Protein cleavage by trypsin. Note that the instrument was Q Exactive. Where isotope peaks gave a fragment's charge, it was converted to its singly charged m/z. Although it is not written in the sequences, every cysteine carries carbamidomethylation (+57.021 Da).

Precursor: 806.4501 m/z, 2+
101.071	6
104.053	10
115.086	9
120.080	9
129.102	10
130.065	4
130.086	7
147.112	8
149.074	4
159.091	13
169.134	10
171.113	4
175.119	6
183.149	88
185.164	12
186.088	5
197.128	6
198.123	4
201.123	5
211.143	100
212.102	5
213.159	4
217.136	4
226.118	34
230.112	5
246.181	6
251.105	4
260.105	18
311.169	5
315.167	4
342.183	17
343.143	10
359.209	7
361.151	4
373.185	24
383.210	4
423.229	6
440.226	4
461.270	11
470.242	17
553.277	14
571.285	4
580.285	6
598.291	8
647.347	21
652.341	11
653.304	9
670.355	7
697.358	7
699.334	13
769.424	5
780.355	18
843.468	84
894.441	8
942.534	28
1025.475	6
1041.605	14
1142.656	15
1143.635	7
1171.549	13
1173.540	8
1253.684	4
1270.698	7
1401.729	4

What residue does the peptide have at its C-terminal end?
Lysine [K].

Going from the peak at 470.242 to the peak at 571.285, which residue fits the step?
The match is threonine (T): gap 101.043, residue mass 101.048.

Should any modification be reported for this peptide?
Modifications to report: none.

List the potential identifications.
PLMQTVVPVWGSAVK (secure)

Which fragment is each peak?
{"Imm-Q": 101.071, "Imm-M": 104.053, "y(1)-H2O": 129.102, "y(1)-NH3": 130.086, "y(1)": 147.112, "Imm-W": 159.091, "int VP-CO": 169.134, "int AV": 171.113, "a(2)": 183.149, "int VP": 197.128, "int TV": 201.123, "b(2)": 211.143, "int QT-H2O": 212.102, "int QT": 230.112, "y(2)": 246.181, "int MQ": 260.105, "int GSAV": 315.167, "b(3)": 342.183, "int MQT-H2O": 343.143, "int MQT": 361.151, "int PVWG": 440.226, "y(5)": 461.270, "b(4)": 470.242, "b(5)-H2O": 553.277, "b(5)": 571.285, "int PVWGSA": 598.291, "y(6)": 647.347, "b(6)-H2O": 652.341, "b(6)": 670.355, "b(7)": 769.424, "y(8)": 843.468, "y(9)": 942.534, "y(10)": 1041.605, "y(11)": 1142.656, "y(12)-NH3": 1253.684, "y(12)": 1270.698}

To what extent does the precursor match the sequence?
Computed m/z 806.4500, giving +0.1 ppm error.